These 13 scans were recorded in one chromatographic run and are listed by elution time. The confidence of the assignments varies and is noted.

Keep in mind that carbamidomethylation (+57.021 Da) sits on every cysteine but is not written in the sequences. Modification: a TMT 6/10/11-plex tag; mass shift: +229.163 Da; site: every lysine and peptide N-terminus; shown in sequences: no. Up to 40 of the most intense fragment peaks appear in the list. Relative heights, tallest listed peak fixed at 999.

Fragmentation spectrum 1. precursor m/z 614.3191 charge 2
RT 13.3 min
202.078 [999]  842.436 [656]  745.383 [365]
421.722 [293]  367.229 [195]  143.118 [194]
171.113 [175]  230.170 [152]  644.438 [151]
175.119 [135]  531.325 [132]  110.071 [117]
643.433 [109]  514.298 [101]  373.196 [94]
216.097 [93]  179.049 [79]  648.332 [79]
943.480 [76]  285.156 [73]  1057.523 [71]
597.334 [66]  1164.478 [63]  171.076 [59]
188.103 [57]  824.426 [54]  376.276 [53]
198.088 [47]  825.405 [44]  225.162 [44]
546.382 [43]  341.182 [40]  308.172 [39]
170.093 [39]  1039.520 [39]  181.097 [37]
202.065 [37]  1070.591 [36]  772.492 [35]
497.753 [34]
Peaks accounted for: -
Putative peptide: no reliable match
Measured neutral mass: 1226.624 Da

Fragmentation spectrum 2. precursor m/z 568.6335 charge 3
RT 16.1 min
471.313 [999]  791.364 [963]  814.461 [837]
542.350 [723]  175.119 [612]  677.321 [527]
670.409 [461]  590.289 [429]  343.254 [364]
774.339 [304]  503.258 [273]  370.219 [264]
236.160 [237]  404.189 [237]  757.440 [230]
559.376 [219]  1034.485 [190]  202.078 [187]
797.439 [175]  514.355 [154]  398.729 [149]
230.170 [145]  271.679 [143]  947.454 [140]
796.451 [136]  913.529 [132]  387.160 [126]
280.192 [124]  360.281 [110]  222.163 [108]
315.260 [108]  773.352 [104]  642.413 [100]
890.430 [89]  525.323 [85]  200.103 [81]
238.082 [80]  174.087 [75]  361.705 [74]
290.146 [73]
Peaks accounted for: 175.119: y1 | 290.146: y2 | 404.189: y3 | 503.258: y4 | 590.289: y5 | 677.321: y6 | 791.364: y7 | 890.430: y8 | 947.454: y9 | 1034.485: y10 | 343.254: b1 | 471.313: b2 | 542.350: b3 | 670.409: b4 | 757.440: b5 | 814.461: b6 | 913.529: b7 | 387.160: y3-NH3 | 773.352: y7-H2O | 774.339: y7-NH3 | 525.323: b3-NH3 | 796.451: b6-H2O | 797.439: b6-NH3 | 315.260: a1 | 514.355: a3 | 642.413: a4 | 200.103: internal QA | 230.170: cleaved tag
Putative peptide: IQAQSGVNSSVNDR, very strong
Intensity explained: 83%
Cleavages seen: 13 of 13
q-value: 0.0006
Measured neutral mass: 1702.879 Da

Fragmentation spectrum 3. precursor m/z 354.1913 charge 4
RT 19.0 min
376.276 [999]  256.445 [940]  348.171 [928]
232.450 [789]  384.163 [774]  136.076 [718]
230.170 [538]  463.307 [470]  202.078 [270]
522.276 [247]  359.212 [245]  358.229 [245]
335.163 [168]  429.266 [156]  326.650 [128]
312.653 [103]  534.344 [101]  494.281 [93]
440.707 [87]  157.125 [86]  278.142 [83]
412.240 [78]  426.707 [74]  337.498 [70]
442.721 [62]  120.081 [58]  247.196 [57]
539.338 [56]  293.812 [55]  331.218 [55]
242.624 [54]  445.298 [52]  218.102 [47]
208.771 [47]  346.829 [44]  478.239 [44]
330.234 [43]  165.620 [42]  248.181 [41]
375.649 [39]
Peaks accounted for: 376.276: y1 | 463.307: y2 | 358.229: b1 | 445.298: y2-H2O | 330.234: a1 | 136.076: immonium Y | 230.170: cleaved tag
Putative peptide: QDWEYSK, weak
Measured neutral mass: 1412.736 Da

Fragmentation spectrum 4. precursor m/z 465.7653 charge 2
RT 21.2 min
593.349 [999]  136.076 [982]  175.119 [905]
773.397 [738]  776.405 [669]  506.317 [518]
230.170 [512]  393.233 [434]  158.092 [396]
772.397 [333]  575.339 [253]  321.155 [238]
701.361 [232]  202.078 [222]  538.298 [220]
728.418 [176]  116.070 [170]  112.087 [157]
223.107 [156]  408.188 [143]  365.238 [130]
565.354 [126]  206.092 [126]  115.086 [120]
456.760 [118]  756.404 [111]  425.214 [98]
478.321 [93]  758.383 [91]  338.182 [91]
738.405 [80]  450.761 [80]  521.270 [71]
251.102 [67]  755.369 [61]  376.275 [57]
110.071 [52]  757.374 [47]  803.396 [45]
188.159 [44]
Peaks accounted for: -
Putative peptide: no peptide assigned
Measured neutral mass: 929.516 Da

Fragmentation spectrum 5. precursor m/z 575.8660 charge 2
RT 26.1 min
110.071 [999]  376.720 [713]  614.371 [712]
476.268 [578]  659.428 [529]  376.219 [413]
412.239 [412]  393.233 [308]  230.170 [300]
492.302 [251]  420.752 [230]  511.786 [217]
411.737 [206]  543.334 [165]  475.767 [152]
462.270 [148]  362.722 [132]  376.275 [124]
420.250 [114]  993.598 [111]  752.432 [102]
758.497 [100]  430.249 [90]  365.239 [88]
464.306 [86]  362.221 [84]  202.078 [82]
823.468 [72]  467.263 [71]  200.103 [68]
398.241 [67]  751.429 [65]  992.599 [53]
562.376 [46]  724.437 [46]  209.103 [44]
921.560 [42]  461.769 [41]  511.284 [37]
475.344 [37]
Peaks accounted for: -
Putative peptide: unassigned
Measured neutral mass: 1149.717 Da

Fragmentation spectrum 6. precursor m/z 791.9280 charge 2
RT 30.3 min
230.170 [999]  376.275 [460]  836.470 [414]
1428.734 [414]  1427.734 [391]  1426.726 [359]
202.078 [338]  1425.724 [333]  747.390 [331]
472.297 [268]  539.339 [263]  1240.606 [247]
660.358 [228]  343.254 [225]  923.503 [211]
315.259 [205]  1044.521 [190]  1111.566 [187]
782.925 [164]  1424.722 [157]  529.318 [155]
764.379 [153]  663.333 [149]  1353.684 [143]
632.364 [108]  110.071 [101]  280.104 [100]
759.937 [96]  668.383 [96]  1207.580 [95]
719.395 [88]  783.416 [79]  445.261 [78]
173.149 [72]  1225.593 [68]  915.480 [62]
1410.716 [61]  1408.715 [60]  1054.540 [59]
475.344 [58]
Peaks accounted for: 376.275: y1 | 539.339: y2 | 668.383: y3 | 836.470: y5 | 923.503: y6 | 1054.540: y7 | 1111.566: y8 | 1240.606: y9 | 343.254: b1 | 472.297: b2 | 529.318: b3 | 660.358: b4 | 747.390: b5 | 915.480: b7 | 1044.521: b8 | 1207.580: b9 | 315.259: a1 | 632.364: a4 | 719.395: a5 | 782.925: prec-H2O 2+ | 783.416: prec-NH3 2+ | 230.170: cleaved tag
Putative peptide: IEGMSPAEYK, very strong
Intensity explained: 62%
Cleavages seen: 8 of 9
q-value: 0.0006
Measured neutral mass: 1581.841 Da

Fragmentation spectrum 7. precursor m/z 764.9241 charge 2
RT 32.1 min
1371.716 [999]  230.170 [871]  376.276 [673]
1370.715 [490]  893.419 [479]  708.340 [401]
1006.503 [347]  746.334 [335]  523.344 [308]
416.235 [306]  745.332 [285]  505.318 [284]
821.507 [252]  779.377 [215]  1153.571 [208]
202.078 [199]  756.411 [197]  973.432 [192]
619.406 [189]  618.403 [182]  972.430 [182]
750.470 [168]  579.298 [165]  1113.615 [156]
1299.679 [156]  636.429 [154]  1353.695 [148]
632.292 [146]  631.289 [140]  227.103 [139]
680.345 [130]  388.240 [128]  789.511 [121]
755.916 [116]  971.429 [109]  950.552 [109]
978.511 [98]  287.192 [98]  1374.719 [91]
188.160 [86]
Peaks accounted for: 376.276: y1 | 523.344: y2 | 636.429: y3 | 750.470: y4 | 821.507: y5 | 950.552: y6 | 1113.615: y7 | 287.192: b1 | 416.235: b2 | 579.298: b3 | 708.340: b4 | 779.377: b5 | 893.419: b6 | 1006.503: b7 | 1153.571: b8 | 619.406: y3-NH3 | 388.240: a2 | 680.345: a4 | 978.511: a7 | 755.916: prec-H2O 2+ | 756.411: prec-NH3 2+ | 230.170: cleaved tag
Putative peptide: GEYEANLFK, very strong
Intensity explained: 57%
Cleavages seen: 8 of 8
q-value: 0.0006
Measured neutral mass: 1527.834 Da
Likely co-fragmented peptide: DGNDNPEITDEAGLIEK (3+), giving 505.318: y2 | 618.403: y3 | 631.289: b4 | 745.332: b5 | 971.429: b7

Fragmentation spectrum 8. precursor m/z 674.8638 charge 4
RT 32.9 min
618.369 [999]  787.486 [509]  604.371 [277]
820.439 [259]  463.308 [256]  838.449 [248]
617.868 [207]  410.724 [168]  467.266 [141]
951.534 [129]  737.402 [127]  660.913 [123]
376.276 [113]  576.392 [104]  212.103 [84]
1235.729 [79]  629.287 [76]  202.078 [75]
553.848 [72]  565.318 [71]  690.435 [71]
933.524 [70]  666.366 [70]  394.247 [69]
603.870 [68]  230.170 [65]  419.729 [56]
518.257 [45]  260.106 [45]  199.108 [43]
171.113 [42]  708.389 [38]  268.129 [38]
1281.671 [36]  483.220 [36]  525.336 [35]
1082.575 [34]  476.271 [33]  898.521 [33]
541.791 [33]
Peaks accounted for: 376.276: y1 | 463.308: y2 | 576.392: y3 | 690.435: y4 | 787.486: y5 | 394.247: y5 2+ | 708.389: y12 2+ | 565.318: b3 | 666.366: b4 | 737.402: b5 | 838.449: b6 | 951.534: b7 | 1082.575: b8 | 1281.671: b11 | 898.521: y6-NH3 | 820.439: b6-H2O | 933.524: b7-H2O | 171.113: internal PT-CO | 199.108: internal PT | 212.103: internal PN | 260.106: internal MAG | 230.170: cleaved tag
Putative peptide: TAYTATIMAGAPTSGSAQPNLSK, very strong
Intensity explained: 50%
Cleavages seen: 12 of 22
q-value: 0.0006
Measured neutral mass: 2695.426 Da

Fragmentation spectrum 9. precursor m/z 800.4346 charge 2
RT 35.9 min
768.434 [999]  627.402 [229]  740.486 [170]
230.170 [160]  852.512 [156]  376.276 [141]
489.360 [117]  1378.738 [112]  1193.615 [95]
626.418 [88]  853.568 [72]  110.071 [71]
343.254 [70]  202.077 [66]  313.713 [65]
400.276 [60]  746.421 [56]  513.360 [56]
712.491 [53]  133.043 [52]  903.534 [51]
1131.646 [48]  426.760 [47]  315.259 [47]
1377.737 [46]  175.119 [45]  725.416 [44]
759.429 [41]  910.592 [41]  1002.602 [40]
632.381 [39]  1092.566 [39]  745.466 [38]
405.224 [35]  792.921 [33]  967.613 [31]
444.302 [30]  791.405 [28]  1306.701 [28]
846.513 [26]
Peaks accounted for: 175.119: y1 | 343.254: b1 | 444.302: b2 | 632.381: b4 | 745.466: b5 | 846.513: b6 | 903.534: b7 | 1002.602: b8 | 1131.646: b9 | 405.224: y3-CH4SO | 791.405: y7-CH4SO | 1092.566: y10-CH4SO | 1193.615: y11-CH4SO | 315.259: a1 | 768.434: prec-CH4SO 2+ | 230.170: cleaved tag
Putative peptide: LTSTITGVEM(+15.99)FR, strong
Intensity explained: 49%
Cleavages seen: 9 of 11
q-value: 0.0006
Measured neutral mass: 1598.855 Da

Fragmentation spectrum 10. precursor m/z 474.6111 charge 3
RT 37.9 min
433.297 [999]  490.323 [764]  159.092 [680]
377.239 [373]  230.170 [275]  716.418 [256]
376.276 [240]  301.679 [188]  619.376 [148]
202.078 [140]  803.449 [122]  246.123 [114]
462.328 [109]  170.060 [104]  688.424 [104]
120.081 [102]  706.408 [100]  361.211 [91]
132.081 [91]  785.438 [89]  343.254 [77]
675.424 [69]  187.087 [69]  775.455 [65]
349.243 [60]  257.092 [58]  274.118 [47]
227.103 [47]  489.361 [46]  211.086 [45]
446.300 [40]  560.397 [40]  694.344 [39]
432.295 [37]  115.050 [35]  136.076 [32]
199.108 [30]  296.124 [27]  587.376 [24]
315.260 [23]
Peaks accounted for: 376.276: y1 | 433.297: y2 | 619.376: y3 | 706.408: y4 | 377.239: b1 | 490.323: b2 | 587.376: b3 | 716.418: b4 | 803.449: b5 | 301.679: y3-NH3 2+ | 785.438: b5-H2O | 349.243: a1 | 462.328: a2 | 688.424: a4 | 775.455: a5 | 199.108: internal PE-CO | 227.103: internal PE | 246.123: internal SW-CO | 274.118: internal SW | 120.081: immonium F | 159.092: immonium W | 230.170: cleaved tag
Putative peptide: FLPESWGK, very strong
Intensity explained: 82%
Cleavages seen: 7 of 7
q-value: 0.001
Measured neutral mass: 1420.811 Da

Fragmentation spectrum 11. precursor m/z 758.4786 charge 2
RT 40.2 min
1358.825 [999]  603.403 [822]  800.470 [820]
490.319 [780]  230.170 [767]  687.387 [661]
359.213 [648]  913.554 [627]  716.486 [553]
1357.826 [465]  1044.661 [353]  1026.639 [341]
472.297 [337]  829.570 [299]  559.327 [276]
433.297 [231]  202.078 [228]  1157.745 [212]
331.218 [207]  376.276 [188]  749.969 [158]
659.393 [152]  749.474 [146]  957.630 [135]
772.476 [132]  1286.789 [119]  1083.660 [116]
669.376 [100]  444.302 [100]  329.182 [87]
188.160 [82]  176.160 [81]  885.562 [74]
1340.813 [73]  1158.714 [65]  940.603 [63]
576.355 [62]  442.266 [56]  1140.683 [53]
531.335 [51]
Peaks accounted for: 376.276: y1 | 433.297: y2 | 490.319: y3 | 603.403: y4 | 716.486: y5 | 829.570: y6 | 957.630: y7 | 1044.661: y8 | 1157.745: y9 | 359.213: b1 | 472.297: b2 | 559.327: b3 | 687.387: b4 | 800.470: b5 | 913.554: b6 | 1026.639: b7 | 1083.660: b8 | 1140.683: b9 | 940.603: y7-NH3 | 669.376: b4-H2O | 331.218: a1 | 444.302: a2 | 531.335: a3 | 659.393: a4 | 772.476: a5 | 885.562: a6 | 749.474: prec-H2O 2+ | 749.969: prec-NH3 2+ | 329.182: internal LSQ | 442.266: internal LSQL | 230.170: cleaved tag
Putative peptide: ELSQLILGGK, very strong
Intensity explained: 81%
Cleavages seen: 9 of 9
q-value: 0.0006
Measured neutral mass: 1514.943 Da

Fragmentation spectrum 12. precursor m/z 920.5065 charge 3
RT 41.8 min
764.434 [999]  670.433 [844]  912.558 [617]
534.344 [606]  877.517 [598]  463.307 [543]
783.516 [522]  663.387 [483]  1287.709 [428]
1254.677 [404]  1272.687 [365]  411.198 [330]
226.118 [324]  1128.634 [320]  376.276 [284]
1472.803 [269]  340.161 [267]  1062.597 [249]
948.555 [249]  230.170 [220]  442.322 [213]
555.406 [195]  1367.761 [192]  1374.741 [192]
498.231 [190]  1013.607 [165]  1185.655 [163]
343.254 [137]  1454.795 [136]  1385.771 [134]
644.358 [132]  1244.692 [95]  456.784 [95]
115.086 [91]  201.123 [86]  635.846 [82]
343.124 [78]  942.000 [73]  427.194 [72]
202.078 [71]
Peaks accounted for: 376.276: y1 | 463.307: y2 | 534.344: y3 | 663.387: y4 | 764.434: y5 | 877.517: y6 | 948.555: y7 | 1062.597: y8 | 1287.709: y10 | 644.358: y10 2+ | 1374.741: y11 | 343.254: b1 | 442.322: b2 | 555.406: b3 | 670.433: b4 | 783.516: b5 | 912.558: b6 | 1013.607: b7 | 1128.634: b8 | 1185.655: b9 | 1272.687: b10 | 1385.771: b11 | 1472.803: b12 | 635.846: y10-NH3 2+ | 1254.677: b10-H2O | 1367.761: b11-H2O | 1454.795: b12-H2O | 1244.692: a10 | 201.123: internal SI | 226.118: internal PQ | 340.161: internal PQN | 411.198: internal PQNA | 427.194: internal SPQN | 230.170: cleaved tag
Putative peptide: LVLDIETDGSISPQNALTEASK, very strong
Intensity explained: 95%
Cleavages seen: 20 of 21
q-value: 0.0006
Measured neutral mass: 2758.498 Da

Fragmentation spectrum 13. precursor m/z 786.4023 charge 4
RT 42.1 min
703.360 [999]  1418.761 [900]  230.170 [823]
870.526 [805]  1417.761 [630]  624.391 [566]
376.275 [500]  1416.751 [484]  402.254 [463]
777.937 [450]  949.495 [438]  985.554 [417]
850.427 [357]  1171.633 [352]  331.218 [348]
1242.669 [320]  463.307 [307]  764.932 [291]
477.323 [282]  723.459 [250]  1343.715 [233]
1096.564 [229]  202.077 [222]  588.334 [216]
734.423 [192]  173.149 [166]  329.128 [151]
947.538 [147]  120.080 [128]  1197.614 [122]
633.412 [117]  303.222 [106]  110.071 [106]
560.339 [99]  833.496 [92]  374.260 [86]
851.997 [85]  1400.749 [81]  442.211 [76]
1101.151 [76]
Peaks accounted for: 376.275: y1 | 463.307: y2 | 633.412: y4 | 734.423: b4 | 833.496: b5 | 947.538: b6 | 230.170: cleaved tag
Putative peptide: LIYDVNMTEPCAIVMGNEETGISK, strong
Intensity explained: 17%
Cleavages seen: 6 of 23
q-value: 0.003
Measured neutral mass: 3141.580 Da

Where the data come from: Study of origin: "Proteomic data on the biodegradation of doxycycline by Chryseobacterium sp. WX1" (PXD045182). Organism: Chryseobacterium sp. P567. A doxycycline-degrading bacterium, Chryseobacterium sp. WX1, was studied to understand the molecular basis of doxycycline degradation. Cells were grown in triplicate in degradation medium with or without doxycycline (50 mg/L) for 24 h, and proteomes were compared by TMT-labelled quantitative proteomics, with the pooled TMT sample fractionated into 14 runs. Sample details: strain: WX1; material: cells; time: 24 h; medium: doxycycline degradation medium. Proteins were subjected to digestion with trypsin. These are HCD spectra acquired on Orbitrap Exploris 480.